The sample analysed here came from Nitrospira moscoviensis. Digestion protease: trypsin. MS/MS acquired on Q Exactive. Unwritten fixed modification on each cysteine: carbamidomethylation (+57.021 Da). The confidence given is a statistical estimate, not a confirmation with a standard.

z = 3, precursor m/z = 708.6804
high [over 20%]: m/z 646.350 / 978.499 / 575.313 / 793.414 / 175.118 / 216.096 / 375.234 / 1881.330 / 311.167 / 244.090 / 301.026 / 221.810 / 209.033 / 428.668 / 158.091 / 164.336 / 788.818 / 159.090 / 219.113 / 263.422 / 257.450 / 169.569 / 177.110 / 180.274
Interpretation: NTINTM[Oxidation]VDQLNAFAAEVTR, probability 90%
Mods: oxidation on M6; Molecular formula: C89H146N26O32S; Mass error: -5.8 ppm; Explained intensity: 59%; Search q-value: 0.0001; Protein match: histidine kinase (NITMOv2_2703, A0A0K2GE31); Taxon: Nitrospira moscoviensis; Order taken from the database: N1-T2, I3-L10, N11-A12, A15-E16, V17-T18
Annotation:
| m/z | ion |
|---|---|
| 158.091 | y1-17 |
| 175.118 | y1 |
| 216.096 | b2 |
| 219.113 | internal AF |
| 244.090 | internal DQ |
| 311.167 | b3-18 |
| 375.234 | y3 |
| 575.313 | y5 |
| 646.350 | y6 |
| 793.414 | y7 |
| 978.499 | y9 |